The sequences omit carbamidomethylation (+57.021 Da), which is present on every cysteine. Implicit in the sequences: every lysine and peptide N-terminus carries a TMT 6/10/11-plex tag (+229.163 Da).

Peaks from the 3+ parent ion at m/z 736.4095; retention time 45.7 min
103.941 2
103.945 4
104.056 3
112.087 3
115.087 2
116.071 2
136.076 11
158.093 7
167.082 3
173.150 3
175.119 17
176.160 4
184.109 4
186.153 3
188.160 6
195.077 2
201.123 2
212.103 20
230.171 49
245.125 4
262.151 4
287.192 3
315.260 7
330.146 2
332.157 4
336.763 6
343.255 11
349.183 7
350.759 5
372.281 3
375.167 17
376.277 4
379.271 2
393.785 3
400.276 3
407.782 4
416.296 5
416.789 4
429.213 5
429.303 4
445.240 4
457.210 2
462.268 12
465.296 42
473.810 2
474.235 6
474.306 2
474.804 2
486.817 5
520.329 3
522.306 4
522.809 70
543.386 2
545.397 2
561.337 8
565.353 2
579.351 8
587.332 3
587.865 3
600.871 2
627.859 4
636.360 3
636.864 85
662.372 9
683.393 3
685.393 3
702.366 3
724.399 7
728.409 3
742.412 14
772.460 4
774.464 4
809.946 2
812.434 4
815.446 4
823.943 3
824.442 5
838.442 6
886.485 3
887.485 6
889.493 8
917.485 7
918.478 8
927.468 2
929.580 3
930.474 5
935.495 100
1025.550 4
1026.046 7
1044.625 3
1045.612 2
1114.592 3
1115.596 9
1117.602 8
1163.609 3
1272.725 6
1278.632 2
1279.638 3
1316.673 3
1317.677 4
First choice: LKGGDDLDPNYVLSSR
P(correct): 99%
Elemental formula: C91[13C]8H161N23[15N]2O31 | Intensity explained: 74% | Protein's organism: Mus musculus | Peptide ends: one end was not made by the enzyme | Order not shown by the fragments: none
Fragment ions: 112.087 is imm R-NH3, 136.076 is imm Y, 158.093 is y1-NH3, 175.119 is y1, 184.109 is int(PN-CO), 201.123 is int(LS), 212.103 is int(PN), 230.171 is whole tag, 245.125 is y2-NH3, 262.151 is y2, 315.260 is a1, 332.157 is y3-NH3, 343.255 is b1, 349.183 is y3, 350.759 is b2^2, 375.167 is int(PNY), 379.271 is b3^2, 407.782 is b4^2, 445.240 is y4-NH3, 462.268 is y4, 465.296 is b5^2, 474.235 is int(PNYV), 522.809 is b6^2, 561.337 is y5, 579.351 is b7^2, 587.332 is int(KGGD), 627.859 is b8-H2O^2, 636.864 is b8^2, 685.393 is b9^2, 724.399 is y6, 742.412 is b10^2, 823.943 is b11^2, 824.442 is b11^2 M+1, 838.442 is y7, 917.485 is y8-H2O, 918.478 is y8-NH3, 929.580 is b5, 935.495 is y8, 1163.609 is y10, 1272.725 is b8, 1278.632 is y11, 1279.638 is y11 M+1

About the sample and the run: Sample source (organism): Mus musculus. Experimental condition: strain: C57BL/6 background; material: tibialis anterior muscle; health: mixed: healthy and Duchenne muscular dystrophy models; multiplexed genotypes: wild type, mdx, mdx52 (3 mice each); fraction: IEF fraction 40. Proteolytic enzyme: trypsin. Instrument: Q Exactive (fragmentation by HCD).